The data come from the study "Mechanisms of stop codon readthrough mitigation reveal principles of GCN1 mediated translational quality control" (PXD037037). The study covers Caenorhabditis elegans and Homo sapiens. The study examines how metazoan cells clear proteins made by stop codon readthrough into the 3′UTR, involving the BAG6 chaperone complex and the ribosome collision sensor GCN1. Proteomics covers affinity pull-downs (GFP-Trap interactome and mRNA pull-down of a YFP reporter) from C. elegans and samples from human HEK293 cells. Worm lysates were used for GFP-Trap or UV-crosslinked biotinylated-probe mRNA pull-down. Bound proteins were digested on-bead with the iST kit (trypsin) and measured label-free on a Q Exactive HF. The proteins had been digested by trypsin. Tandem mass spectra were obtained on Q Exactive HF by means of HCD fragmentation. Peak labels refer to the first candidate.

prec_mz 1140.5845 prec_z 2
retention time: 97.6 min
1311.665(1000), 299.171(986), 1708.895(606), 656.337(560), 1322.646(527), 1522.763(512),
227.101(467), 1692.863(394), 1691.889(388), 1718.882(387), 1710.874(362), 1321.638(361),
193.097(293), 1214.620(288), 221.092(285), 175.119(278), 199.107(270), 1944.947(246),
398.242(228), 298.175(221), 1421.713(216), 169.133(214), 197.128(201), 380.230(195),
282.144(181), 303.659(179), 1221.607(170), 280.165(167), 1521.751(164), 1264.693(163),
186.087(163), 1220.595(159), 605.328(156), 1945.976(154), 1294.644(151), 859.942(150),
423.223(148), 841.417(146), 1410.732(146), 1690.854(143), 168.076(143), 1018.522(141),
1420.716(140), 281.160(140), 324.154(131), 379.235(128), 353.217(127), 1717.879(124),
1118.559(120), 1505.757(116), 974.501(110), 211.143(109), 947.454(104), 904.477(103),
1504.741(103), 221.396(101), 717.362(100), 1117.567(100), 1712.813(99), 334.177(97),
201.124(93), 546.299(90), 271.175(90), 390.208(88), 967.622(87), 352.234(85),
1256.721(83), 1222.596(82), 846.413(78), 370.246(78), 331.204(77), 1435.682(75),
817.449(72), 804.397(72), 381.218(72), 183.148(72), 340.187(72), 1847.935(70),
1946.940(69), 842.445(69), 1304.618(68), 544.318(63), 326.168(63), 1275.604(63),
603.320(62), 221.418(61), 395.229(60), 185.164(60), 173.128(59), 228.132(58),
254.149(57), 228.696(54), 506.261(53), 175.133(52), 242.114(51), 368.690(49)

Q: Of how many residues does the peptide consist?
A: 19 residues in total.

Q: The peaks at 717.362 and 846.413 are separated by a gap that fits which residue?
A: They sit 129.051 apart, and that matches glutamate (E) (residue mass 129.043).

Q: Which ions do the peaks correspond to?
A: 175.12 -> y1, 299.17 -> int. QGI, 398.24 -> int. QGIV, 603.32 -> y4, 656.34 -> y11(2+), 717.36 -> y5, 846.41 -> y6, 947.45 -> y7, 1117.57 -> y9, 1214.62 -> y10, 1220.60 -> b11, 1221.61 -> b11 isotope, 1294.64 -> y11-17, 1311.67 -> y11, 1410.73 -> y12, 1691.89 -> y15-17, 1708.90 -> y15

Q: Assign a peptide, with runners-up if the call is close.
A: HDYRQGIVPPGLTENELWR
Confidence in the match: 99%

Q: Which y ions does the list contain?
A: y1, y4, y5, y6, y7, y9, y10, y11, y12 and y15.

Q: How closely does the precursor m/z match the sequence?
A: Calculation gives m/z 1140.5796, hence an error of +4.3 ppm.

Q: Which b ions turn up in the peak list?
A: b11.